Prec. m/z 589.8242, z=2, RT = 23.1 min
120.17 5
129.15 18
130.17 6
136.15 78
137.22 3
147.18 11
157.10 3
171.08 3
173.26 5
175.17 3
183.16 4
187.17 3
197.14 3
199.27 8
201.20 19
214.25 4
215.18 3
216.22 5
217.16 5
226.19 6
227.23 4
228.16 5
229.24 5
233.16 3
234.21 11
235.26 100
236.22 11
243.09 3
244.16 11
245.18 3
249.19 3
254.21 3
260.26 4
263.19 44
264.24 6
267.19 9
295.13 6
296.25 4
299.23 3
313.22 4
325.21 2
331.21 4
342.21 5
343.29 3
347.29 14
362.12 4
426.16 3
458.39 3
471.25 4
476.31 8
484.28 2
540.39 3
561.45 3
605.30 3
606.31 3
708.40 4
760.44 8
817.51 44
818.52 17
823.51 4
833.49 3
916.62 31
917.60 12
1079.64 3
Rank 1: VYVGGLNESIK
Match confidence: almost certain
Competing matches: none in contention
Mods: none | Explained intensity: 62% | Cleavages seen: 7 of 10 | Source protein: RNA-binding protein Rsf1 (LOC413508, A0A7M7GR96) | Protein positions: 9-19 | Observed mass: 1177.634 Da | Order not shown by the fragments: G5-E8
Fragment matches: 235.26 = a2; 136.15 = immonium Y; 817.51 = y8; 263.19 = b2; 916.62 = y9; 129.15 = y1-H2O; 818.52 = y8 M+1; 347.29 = y3; 917.60 = y9 M+1; 147.18 = y1; 760.44 = y7; 260.26 = y2; 540.39 = y10++; 1079.64 = y10

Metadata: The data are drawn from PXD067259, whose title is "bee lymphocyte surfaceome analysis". The sample is from Apis mellifera. Sample conditions: material: hemocytes; extract: cell-surface tryptic shaving peptides. Proteins were proteolysed with trypsin. Acquisition: HCD on Orbitrap Exploris 240. Low-resolution MS/MS; allow 0.5 m/z on fragment masses.